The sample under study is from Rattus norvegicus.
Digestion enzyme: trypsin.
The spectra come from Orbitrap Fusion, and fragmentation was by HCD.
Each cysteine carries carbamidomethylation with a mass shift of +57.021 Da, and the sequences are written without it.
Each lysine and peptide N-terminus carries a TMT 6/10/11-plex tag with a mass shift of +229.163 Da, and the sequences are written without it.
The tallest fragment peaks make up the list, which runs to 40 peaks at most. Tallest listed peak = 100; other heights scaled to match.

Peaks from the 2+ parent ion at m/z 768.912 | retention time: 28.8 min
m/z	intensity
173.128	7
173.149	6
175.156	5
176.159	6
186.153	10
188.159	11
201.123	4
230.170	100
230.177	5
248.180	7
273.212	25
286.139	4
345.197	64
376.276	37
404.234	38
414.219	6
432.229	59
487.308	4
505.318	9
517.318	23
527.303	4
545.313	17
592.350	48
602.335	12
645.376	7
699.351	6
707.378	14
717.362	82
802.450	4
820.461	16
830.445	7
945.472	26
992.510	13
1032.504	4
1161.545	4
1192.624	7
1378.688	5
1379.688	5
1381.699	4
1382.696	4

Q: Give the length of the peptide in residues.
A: The peptide is 10 residues long.

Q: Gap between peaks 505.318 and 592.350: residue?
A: gap=87.032; residue=serine (S); residue mass=87.032

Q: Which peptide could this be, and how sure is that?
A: DSIGDIDSEK
Assignment confidence: 99%

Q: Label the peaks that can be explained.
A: int. SI-28 at 173.128; int. SI at 201.123; cleaved tag at 230.170; int. IGD at 286.139; b1 at 345.197; y1 at 376.276; a2 at 404.234; b2-18 at 414.219; b2 at 432.229; y2-18 at 487.308; y2 at 505.318; a3 at 517.318; b3-18 at 527.303; b3 at 545.313; y3 at 592.350; b4 at 602.335; b5-18 at 699.351; y4 at 707.378; b5 at 717.362; y5-18 at 802.450; y5 at 820.461; b6 at 830.445; b7 at 945.472; y7 at 992.510; b8 at 1032.504; b9 at 1161.545; y9 at 1192.624

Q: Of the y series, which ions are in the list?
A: y1, y2, y3, y4, y5, y7 and y9.

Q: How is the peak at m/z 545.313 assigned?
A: Peak m/z 545.313 -> b3: the first 3 residues (DSI), charge 1+.

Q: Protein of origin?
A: DDHD domain containing 2 (Ddhd2, D3ZJ91), residues 366 to 375; number of other genes with the same peptide: 1.

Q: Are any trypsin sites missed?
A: No missed cleavages.